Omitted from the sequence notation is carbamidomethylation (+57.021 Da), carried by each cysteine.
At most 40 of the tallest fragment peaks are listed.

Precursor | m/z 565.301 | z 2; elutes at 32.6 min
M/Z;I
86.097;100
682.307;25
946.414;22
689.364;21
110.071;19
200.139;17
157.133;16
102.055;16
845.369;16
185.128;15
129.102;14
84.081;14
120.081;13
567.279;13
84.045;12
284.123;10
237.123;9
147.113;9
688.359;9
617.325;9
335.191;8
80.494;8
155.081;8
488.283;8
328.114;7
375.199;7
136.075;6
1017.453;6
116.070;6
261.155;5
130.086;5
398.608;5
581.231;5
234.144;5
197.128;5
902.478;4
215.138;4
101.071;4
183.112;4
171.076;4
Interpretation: NIETHQIFK
Match probability: 90%
Other candidates: nothing close
PTMs: none | Calculated mass: 1128.5928 Da | Backbone bonds with an ion: 2 of 8 | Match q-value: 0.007 | Measured neutral mass: 1128.587 Da
Interpreted peaks: L/I immonium at 86.097, H immonium at 110.071, a2 at 200.139, E immonium at 102.055, y1-H2O at 129.102, K-NH3 immonium at 84.081, F immonium at 120.081, E-H2O immonium at 84.045, y1 at 147.113, y1-NH3 at 130.086, y7 at 902.478, Q immonium at 101.071
Probably mixed in: LATYDTMTSK (2+), giving b2 at 185.128, y2 at 234.144, y3 at 335.191, y5 at 567.279, y6 at 682.307, y7 at 845.369, y8 at 946.414, y9 at 1017.453

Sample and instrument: The sample was sourced from Schistosoma mansoni. Sample conditions: material: esophageal fragment of adult worm; time: adult, 45 days after mouse infection. The enzyme used for digestion was trypsin. The spectra were recorded on Q Exactive HF.